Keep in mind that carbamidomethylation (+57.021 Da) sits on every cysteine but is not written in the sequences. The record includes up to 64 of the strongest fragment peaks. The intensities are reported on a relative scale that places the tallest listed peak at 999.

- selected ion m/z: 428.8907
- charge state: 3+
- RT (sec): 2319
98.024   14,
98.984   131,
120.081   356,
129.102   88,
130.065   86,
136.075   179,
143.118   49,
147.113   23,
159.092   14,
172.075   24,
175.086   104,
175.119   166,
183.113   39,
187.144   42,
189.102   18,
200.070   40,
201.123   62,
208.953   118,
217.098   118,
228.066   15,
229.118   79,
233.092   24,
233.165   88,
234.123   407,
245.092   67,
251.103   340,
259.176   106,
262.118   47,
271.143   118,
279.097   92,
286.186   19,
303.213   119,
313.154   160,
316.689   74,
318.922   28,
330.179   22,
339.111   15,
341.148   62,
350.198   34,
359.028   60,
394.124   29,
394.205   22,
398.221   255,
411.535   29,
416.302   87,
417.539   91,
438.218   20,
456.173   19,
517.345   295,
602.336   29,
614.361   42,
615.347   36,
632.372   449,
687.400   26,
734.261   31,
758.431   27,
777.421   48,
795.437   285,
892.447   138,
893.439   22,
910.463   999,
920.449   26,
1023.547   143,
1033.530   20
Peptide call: NFIDYDTLKR (high, 99%)
Mods: none
Matched intensity: 72%
Cleavages seen: 8 of 9
Species: Sordaria macrospora
Precursor neutral mass: 1283.650 Da
Peaks accounted for: y7 at 910.463 | y5 at 632.372 | a2 at 234.123 | imm(F) at 120.081 | int DY-CO at 251.103 | y4 at 517.345 | y6 at 795.437 | y6++ at 398.221 | imm(Y) at 136.075 | y1 at 175.119 | y8 at 1023.547 | y7-H2O at 892.447 | y2 at 303.213 | y4++ at 259.176 | int DY at 279.097 | y3 at 416.302 | int ID at 229.118 | y5++ at 316.689 | b2-NH3 at 245.092 | int ID-CO at 201.123 | y6-H2O at 777.421 | b2 at 262.118 | y5-H2O at 614.361 | y5-NH3 at 615.347 | int DYD at 394.124 | y7-NH3 at 893.439 | y2-NH3 at 286.186

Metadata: Taxonomy: Sordaria macrospora. Conditions of this sample: strain: R19027 (wild type); genotype: wild type; genome: PRJNA391581; material: mycelium; time: 7 days; medium: BMM liquid medium; method: trypsin digestion, pH 8. Digestion protease: trypsin.